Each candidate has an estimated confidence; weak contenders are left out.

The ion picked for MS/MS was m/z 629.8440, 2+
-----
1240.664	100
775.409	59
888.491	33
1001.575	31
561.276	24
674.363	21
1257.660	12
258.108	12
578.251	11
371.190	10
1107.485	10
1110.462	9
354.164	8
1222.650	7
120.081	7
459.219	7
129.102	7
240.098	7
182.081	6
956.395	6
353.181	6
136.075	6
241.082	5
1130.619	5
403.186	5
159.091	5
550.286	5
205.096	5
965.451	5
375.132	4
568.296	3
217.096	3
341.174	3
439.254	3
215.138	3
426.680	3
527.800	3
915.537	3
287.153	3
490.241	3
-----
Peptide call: QELLTIAERW, probability 0.99
Modified residues: none
Monoisotopic mass: 1257.6717 Da
Matched intensity: 52%
Bond coverage: 8 of 9
Stretches of unproven order: E8-R9
Explained peaks:
159.09,imm(W)
205.10,y1
215.14,internal LT
240.10,b2-H2O
241.08,b2-NH3
258.11,b2
353.18,b3-H2O
354.16,b3-NH3
371.19,b3
490.24,y3
527.80,b9²⁺
561.28,y4
568.30,b5-NH3
674.36,y5
775.41,y6
888.49,y7
1001.58,y8
1130.62,y9

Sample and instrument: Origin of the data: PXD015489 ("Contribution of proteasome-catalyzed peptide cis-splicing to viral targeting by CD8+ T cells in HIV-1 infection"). The analysed material came from Homo sapiens. Peptides analyzed as is, no protease digest. The instrument was Orbitrap Fusion Lumos.